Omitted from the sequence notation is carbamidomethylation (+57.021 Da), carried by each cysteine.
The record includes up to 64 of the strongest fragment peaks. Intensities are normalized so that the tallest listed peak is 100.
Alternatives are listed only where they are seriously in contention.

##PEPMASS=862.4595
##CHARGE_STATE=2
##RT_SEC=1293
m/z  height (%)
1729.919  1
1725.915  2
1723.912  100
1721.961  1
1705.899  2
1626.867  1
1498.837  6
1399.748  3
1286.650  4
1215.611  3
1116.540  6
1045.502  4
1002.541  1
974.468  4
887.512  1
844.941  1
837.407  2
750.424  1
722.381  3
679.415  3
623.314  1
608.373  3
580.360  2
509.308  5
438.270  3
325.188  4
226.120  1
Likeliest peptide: GLPGAIGLPGDPGPASYGK - tentative; or GLPGIAGLPGDPGPASYGK - doubtful
Marked peaks, assuming the first: 325.188 b4, 509.308 b6, 679.415 b8, 1045.502 y11, 1215.611 y13, 1399.748 y15, 1723.912 parent

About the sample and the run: The sample derives from Mus musculus. Experimental condition: extract: BONCAT-labelled protein enrichment (DBCO beads). The enzyme used for digestion was trypsin. The experiment used timsTOF Pro as its mass spectrometer.